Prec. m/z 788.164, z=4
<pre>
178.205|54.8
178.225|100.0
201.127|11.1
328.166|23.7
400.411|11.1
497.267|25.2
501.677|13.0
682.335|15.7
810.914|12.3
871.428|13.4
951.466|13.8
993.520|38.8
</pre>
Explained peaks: y5 682.335; y8 +PTI 993.520; y8(2+) 497.267; b2 +IS 201.127
What it could be:
- ISVPIDLQK[GG]VDQFDPFTVPTISFIC[Carbamidomethyl]R, 0.60

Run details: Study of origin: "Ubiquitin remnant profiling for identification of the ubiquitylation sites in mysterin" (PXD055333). The biological material was derived from Homo sapiens. Conditions of this sample: strain: HEK293T; material: cells; genotype: mysterin wild type overexpression; extract: K-ε-GG ubiquitin remnant peptide enrichment. Enzyme used for proteolysis: trypsin. The fragmentation method was HCD, and the measurements were made on Orbitrap Fusion Lumos.